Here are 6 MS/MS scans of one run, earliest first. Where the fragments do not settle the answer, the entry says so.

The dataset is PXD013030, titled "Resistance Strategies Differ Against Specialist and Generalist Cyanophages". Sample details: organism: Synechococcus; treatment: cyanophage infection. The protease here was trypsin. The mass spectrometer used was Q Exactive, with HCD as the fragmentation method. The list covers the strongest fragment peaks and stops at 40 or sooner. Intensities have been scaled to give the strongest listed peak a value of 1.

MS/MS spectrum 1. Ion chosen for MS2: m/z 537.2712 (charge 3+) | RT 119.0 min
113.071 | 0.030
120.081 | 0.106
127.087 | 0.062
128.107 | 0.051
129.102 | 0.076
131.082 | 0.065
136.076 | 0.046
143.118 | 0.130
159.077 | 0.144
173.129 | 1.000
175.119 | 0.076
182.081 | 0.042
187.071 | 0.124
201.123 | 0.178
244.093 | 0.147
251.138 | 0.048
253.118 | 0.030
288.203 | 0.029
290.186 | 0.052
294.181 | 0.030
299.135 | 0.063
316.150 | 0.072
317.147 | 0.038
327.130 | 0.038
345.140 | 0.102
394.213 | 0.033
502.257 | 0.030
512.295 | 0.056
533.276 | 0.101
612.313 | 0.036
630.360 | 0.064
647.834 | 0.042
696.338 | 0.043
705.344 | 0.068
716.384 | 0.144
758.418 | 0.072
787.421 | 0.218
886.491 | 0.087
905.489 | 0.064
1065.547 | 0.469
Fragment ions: 131.08 [y3^2 +GGK], 716.38 [y8], 129.10 [y1-H2O], 290.19 [a3], 120.08 [Imm-F]
Possible identities:
1) FIGSGMGKDLAEAAGGK as its M+1 isotope (uncertain, 40%)
2) TGGVMFRGSGSATPQR as its M+1 isotope (outside chance, 5%)
Precursor neutral mass: 1608.792 Da (M+1 peak)

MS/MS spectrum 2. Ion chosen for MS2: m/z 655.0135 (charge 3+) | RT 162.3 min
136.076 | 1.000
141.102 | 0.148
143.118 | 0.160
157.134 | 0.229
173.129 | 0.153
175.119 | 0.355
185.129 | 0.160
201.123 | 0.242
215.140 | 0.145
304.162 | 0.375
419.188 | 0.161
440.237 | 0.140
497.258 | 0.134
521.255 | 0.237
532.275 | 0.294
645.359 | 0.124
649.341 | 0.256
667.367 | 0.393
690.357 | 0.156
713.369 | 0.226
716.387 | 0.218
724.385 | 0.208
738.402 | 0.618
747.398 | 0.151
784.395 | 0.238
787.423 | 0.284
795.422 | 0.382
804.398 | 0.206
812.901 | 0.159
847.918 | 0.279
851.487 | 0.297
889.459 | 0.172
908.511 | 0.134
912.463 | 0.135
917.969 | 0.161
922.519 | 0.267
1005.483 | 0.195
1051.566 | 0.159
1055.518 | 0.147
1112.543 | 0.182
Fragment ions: 175.12 [y1 +R], 440.24 [y3 +QH], 667.37 [y5 +NL], 738.40 [y6 +A], 851.49 [y7 +I], 922.52 [y8 +A], 1051.57 [y9 +E], 812.90 [y14^2], 917.97 [y16^2 +PL], 713.37 [b6], 912.46 [b8 +AQ], 521.26 [b9^2 +E], 1112.54 [b10 +A], 649.34 [precursor-NH3^3], 157.13 [int. AI-CO], 185.13 [int. AI]
Possible identities:
1) KPLM[Carbamidomethyl]DAAQEAIANLQHR (outside chance, 25%)
2) KPLMD[Carbamidomethyl]AAQEAIANLQHR (outside chance, 25%)
3) K[Carbamidomethyl]PLMDAAQEAIANLQHR (outside chance, 15%)
4) [Carbamidomethyl]-KPLMDAAQEAIANLQHR (outside chance, 5%)
Precursor neutral mass: 1962.019 Da

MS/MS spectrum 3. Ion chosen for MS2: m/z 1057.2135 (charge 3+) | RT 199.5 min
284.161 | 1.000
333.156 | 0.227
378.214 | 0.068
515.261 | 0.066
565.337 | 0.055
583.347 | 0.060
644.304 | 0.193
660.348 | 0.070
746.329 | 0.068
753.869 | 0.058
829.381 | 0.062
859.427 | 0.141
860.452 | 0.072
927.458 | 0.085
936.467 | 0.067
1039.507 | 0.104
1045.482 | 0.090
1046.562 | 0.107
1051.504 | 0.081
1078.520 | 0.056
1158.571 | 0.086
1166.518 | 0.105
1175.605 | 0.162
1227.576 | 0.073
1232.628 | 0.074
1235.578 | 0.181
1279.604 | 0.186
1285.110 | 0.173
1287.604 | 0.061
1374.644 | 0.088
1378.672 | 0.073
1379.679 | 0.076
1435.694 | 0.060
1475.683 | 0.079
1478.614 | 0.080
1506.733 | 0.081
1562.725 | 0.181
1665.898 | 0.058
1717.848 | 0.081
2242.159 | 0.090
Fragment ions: 284.16 [y3 +PPA], 927.46 [y9], 660.35 [b5], 1046.56 [b9], 1175.61 [b10 +E], 1232.63 [b11 +G], 2242.16 [b21], 378.21 [b6-H2O^2], 1158.57 [b10-NH3], 515.26 [int. PAAFQ], 644.30 [int. PAAFQE]
Possible identities:
1) RQFLDLSSVEGPTGQTVQLGQPAAFQEPPA as its M+1 isotope (uncertain, 50%)
2) RQFLDLSSVEGPTGQ[Deamidated]TVQLGQPAAFQEPPA (outside chance, 5%)
Precursor neutral mass: 3168.619 Da (M+1 peak)

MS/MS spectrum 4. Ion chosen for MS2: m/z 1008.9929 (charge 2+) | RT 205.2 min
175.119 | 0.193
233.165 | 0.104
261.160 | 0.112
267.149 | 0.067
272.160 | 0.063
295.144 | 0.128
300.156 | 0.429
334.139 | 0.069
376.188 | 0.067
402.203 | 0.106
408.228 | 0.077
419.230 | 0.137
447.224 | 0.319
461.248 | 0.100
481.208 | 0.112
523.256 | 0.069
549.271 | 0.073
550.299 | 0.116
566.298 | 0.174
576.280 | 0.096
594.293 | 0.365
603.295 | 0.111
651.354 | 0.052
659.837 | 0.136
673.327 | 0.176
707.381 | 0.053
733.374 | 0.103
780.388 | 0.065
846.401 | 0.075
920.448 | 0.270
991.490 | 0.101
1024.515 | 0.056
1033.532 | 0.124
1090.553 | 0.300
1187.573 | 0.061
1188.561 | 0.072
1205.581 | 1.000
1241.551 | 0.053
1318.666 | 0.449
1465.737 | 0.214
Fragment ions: none made
Possible identities: no reliable match
Precursor neutral mass: 2015.971 Da

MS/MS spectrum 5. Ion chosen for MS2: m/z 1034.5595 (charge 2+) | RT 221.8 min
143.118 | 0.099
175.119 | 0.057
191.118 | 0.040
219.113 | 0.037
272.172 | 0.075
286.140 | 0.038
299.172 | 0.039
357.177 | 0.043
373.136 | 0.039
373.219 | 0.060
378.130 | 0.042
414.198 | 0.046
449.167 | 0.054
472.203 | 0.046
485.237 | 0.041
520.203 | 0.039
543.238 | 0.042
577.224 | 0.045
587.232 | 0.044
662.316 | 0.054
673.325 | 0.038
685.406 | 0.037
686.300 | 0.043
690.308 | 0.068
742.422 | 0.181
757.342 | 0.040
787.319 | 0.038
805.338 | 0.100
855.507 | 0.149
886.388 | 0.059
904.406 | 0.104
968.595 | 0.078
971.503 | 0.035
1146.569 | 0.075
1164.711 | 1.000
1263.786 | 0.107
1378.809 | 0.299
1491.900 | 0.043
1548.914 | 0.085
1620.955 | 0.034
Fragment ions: 175.12 [y1 +R], 272.17 [y2 +P], 373.22 [y3 +T], 685.41 [y7], 742.42 [y8 +G], 855.51 [y9 +L], 968.60 [y10 +I], 1164.71 [y12 +PV], 1263.79 [y13 +V], 1378.81 [y14 +D], 1491.90 [y15 +I], 1548.91 [y16 +G], 219.11 [b2 +AF], 449.17 [b4 +N[Deamidated]D], 520.20 [b5 +A], 577.22 [b6 +G], 690.31 [b7 +I], 805.34 [b8 +D], 904.41 [b9 +V], 886.39 [b9-H2O], 191.12 [a2], 662.32 [a7], 286.14 [int. GID], 299.17 [int. LGGA], 357.18 [int. DAGI], 378.13 [int. FN[Deamidated]D]
Possible identities:
1) AFN[Deamidated]DAGIDVPVILGGAALTPR (probable, 95%)
Molecular formula: C93H150N24O29
Error: +2.1 ppm
Precursor neutral mass: 2067.104 Da

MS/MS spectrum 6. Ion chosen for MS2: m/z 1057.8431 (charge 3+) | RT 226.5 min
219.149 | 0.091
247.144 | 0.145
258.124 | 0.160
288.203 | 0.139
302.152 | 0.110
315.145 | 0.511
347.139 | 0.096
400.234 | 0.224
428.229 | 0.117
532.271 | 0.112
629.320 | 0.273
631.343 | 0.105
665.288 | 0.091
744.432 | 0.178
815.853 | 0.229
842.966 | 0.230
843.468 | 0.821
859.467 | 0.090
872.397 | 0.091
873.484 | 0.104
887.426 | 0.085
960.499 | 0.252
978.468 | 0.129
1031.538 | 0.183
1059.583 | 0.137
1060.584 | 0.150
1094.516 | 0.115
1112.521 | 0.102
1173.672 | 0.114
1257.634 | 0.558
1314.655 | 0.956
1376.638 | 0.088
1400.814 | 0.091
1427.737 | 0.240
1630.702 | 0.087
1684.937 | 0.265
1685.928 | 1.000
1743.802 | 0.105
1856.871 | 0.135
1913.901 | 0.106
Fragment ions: 288.20 [y2 +IR], 532.27 [y4 +DE], 631.34 [y5 +V], 744.43 [y6 +L], 960.50 [y8 +SE], 1031.54 [y9 +A], 1257.63 [y11 +PE], 629.32 [y11^2], 1314.66 [y12 +G], 1427.74 [y13 +L], 247.14 [b2 +VF], 1112.52 [b11], 665.29 [b13^2 +GC[Carbamidomethyl]], 1630.70 [b16 +VSD], 815.85 [b16^2], 872.40 [b17^2 +L], 1856.87 [b18 +L], 1913.90 [b19 +G], 258.12 [y4-NH3^2], 428.23 [y7-H2O^2], 1094.52 [b11-H2O], 219.15 [a2], 347.14 [int. C[Carbamidomethyl]VS]
Possible identities:
1) VFVDPMHGSAAGC[Carbamidomethyl]VSDLLGPEASELVDEIR as its M+1 isotope (probable, 90%)
Molecular formula: C136H216N36O47S2
Precursor neutral mass: 3170.507 Da (M+1 peak)